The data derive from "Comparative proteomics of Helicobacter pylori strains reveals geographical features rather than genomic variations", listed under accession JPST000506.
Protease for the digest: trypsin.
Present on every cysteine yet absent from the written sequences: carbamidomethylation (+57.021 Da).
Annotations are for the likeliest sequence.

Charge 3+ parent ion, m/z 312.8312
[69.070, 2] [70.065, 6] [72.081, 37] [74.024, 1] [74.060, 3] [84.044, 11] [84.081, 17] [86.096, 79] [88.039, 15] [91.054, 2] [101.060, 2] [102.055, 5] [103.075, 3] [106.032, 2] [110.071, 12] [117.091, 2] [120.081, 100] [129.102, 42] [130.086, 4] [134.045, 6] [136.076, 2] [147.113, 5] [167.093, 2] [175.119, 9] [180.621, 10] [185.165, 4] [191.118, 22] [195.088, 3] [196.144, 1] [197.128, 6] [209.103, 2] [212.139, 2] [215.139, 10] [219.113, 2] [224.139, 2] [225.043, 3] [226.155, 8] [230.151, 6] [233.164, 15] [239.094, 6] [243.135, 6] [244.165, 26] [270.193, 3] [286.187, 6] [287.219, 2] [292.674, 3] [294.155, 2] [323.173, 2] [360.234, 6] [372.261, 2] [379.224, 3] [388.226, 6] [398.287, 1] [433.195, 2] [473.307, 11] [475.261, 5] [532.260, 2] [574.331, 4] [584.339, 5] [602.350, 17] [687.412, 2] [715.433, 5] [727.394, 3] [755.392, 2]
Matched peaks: -
Candidates, best first: no confident match
Observed mass: 935.472 Da